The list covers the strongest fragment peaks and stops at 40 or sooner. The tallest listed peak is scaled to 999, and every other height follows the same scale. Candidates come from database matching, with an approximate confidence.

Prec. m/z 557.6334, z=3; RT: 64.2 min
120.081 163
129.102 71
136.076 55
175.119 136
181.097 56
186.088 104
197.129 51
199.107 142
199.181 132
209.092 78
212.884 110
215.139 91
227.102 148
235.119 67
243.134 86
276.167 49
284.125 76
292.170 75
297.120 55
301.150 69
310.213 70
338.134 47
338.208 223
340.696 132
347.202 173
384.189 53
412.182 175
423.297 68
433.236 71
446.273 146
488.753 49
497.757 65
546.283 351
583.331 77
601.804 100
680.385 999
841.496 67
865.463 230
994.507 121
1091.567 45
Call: [Gln->pyro-Glu]-QLLIEPEGQPHVATR
Assignment confidence: 99%
Elemental formula: C74H119N21O23
Matched intensity: 81%
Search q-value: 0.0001
Interpreted peaks: y1 at 175.119, y2 at 276.167, y3 at 347.202, y4 at 446.273, y5 at 583.331, y5(2+) at 292.170, y6 at 680.385, y6(2+) at 340.696, y8 at 865.463, y8(2+) at 433.236, y9 at 994.507, y9(2+) at 497.757, y10 at 1091.567, y10(2+) at 546.283, b3 at 338.208, y9-18(2+) at 488.753, y11-18(2+) at 601.804, a2 at 197.129, a3 at 310.213, int. GQ at 186.088, int. EP-28 at 199.107, int. EP-18 at 209.092, int. IE-28 at 215.139, int. EP at 227.102, int. PH at 235.119, int. IE at 243.134, int. PEG at 284.125, int. PEGQ at 412.182

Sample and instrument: Species: Dreissena polymorpha. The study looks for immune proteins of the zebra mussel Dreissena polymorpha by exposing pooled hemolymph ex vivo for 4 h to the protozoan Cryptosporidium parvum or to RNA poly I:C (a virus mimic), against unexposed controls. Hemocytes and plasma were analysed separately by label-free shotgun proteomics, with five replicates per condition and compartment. Protease for the digest: trypsin. Instrument of acquisition: Q Exactive HF.